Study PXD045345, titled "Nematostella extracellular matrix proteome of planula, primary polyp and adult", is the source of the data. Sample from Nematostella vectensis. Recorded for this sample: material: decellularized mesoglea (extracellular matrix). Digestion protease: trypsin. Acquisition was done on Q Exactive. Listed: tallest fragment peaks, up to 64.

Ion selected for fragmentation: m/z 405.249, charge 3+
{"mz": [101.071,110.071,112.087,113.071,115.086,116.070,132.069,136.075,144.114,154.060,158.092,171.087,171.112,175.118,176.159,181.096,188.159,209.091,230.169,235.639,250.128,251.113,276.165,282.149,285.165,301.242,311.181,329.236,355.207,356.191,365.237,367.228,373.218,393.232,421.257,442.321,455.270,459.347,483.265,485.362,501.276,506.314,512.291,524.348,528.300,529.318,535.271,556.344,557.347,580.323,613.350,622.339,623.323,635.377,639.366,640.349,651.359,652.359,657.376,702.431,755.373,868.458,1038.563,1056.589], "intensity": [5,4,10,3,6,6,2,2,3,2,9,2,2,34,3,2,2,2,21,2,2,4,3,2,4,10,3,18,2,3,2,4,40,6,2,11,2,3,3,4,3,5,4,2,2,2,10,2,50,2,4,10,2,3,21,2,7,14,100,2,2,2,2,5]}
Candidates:
1) (tmt)-VLDQRPTR, probability 90%
Calculated mass: 1212.7142 Da
Matched intensity: 71%
Backbone bonds with an ion: 7 of 7
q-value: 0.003
From protein: Uncharacterized protein (NEMVEDRAFT_v1g134873, A7SW72)
Location: 474-481
Organism: Nematostella vectensis
Measured neutral mass: 1212.725 Da
Identified fragments: 101.071 = Imm-Q | 112.087 = Imm-R-NH3 | 158.092 = y1-NH3 | 175.118 = y1 | 230.169 = cleaved tag | 276.165 = y2 | 285.165 = internal QR | 301.242 = a1 | 329.236 = b1 | 355.207 = y3-H2O | 356.191 = y3-NH3 | 373.218 = y3 | 421.257 = b5++ | 442.321 = b2 | 483.265 = internal QRPT | 512.291 = y4-NH3 | 529.318 = y4 | 557.347 = b3 | 639.366 = y5-H2O | 640.349 = y5-NH3 | 657.376 = y5 | 755.373 = y6-NH3 | 868.458 = y7-NH3